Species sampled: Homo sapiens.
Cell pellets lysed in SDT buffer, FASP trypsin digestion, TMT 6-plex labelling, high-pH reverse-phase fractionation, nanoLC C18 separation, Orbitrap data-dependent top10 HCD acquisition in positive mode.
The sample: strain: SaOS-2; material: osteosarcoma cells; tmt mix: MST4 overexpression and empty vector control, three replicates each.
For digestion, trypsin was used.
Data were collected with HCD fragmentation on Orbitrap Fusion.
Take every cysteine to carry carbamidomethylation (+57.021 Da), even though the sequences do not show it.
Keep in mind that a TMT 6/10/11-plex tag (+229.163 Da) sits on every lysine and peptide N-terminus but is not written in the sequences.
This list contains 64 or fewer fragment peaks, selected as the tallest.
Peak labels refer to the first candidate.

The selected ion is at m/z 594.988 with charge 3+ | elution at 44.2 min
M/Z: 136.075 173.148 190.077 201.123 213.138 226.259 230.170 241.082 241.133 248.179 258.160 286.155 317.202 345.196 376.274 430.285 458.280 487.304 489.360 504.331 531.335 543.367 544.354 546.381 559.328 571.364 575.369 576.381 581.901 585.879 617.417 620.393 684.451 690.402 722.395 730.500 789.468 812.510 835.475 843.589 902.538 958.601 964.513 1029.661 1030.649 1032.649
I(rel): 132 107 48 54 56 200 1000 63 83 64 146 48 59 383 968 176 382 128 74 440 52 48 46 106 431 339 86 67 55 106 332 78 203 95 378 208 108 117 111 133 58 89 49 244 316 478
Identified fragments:
y1 +K: 376.27
y2 +Q: 504.33
y3 +A: 575.37
y4 +D: 690.40
b1 +S: 317.20
b2 +I: 430.29
b3 +E: 559.33
b4 +Y: 722.40
b5 +L: 835.48
b6 +E: 964.51
y2-NH3: 487.30
a3: 531.34
imm(Y): 136.08
cleaved tag: 230.17
Proposed peptide: SIEYLEEDAQK (0.99)
Modifications: only the fixed ones | Calculated mass: 1781.9453 Da | Share of listed intensity explained: 46% | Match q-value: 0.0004 | Precursor neutral mass: 1781.942 Da